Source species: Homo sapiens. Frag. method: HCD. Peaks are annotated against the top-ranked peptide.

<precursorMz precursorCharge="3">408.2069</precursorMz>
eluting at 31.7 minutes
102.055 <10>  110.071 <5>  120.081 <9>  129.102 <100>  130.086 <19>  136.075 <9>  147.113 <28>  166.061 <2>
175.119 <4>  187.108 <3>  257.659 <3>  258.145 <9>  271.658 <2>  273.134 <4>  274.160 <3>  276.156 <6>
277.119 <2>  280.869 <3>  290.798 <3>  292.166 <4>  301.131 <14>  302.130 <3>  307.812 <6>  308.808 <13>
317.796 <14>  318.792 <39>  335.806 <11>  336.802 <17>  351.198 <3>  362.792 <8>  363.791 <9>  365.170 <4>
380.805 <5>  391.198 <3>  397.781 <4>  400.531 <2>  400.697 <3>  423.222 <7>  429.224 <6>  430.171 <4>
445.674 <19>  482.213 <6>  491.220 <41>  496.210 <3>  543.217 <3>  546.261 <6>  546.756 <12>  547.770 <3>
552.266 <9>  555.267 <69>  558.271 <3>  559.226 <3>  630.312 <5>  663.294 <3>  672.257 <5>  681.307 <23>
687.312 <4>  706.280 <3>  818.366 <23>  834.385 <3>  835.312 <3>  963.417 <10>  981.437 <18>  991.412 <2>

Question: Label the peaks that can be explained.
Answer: 129.102 is y1-H2O, 555.267 is y8²⁺, 491.220 is y7²⁺, 147.113 is y1, 681.307 is y5, 818.366 is y6, 130.086 is y1-NH3, 981.437 is y7, 301.131 is int(YH), 546.756 is y8-NH3²⁺, 963.417 is y7-H2O, 102.055 is imm E, 120.081 is imm F, 136.075 is imm Y, 552.266 is y4, 258.145 is y2-H2O, 423.222 is y3, 429.224 is int(KYH), 276.156 is y2, 482.213 is y7-H2O²⁺, 546.261 is y8-H2O²⁺, 110.071 is imm H, 430.171 is int(YHE), 292.166 is int(KY), 273.134 is int(YH-CO), 663.294 is y5-H2O, 558.271 is int(KYHE), 400.697 is b6²⁺, 543.217 is int(HEEF), 271.658 is b4²⁺, 277.119 is int(EF)

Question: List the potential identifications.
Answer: {"IKYHEEFEK": "near certain, 99%"}

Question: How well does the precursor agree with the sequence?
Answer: The deviation from the calculated m/z of 408.2083 is -3.4 ppm.

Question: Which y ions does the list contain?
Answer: y1, y2, y3, y4, y5, y6, y7 and y8.